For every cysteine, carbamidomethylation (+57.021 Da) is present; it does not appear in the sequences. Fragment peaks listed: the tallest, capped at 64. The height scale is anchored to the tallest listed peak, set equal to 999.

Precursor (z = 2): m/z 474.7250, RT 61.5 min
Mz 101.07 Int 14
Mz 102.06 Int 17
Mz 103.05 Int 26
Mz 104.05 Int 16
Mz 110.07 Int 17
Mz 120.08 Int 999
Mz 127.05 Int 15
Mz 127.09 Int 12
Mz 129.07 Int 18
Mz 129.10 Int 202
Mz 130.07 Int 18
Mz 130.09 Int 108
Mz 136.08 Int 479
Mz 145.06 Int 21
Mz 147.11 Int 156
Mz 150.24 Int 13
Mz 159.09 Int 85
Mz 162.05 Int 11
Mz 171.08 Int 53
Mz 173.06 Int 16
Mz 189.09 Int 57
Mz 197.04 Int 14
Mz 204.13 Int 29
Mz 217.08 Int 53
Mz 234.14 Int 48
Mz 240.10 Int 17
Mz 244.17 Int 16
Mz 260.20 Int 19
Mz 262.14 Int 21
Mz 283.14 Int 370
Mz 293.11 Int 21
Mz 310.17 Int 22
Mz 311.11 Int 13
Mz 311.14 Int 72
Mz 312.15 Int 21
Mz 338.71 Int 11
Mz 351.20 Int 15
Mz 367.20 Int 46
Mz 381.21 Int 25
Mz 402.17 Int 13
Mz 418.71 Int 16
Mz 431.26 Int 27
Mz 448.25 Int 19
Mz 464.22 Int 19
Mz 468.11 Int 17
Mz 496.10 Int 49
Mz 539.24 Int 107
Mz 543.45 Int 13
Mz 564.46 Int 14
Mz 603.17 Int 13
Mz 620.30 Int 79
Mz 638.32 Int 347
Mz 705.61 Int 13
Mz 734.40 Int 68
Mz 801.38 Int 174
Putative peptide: FYEQFSK 55% or FYVGDGYK 20%
More than one peptide fits the precursor and some of the fragments.
Neutral mass: 947.435 Da
Ion assignments, assuming the first: 101.07 -> immonium Q, 102.06 -> immonium E, 120.08 -> immonium F, 129.10 -> y1-H2O, 130.09 -> y1-NH3, 136.08 -> immonium Y, 147.11 -> y1, 234.14 -> y2, 283.14 -> a2, 293.11 -> int(YE), 311.14 -> b2, 381.21 -> y3, 620.30 -> y5-H2O, 638.32 -> y5, 801.38 -> y6

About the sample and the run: Sample: Homo sapiens. Recorded for this sample: strain: MCF7; material: cell line. Proteins were subjected to digestion with trypsin. Fragmentation: HCD.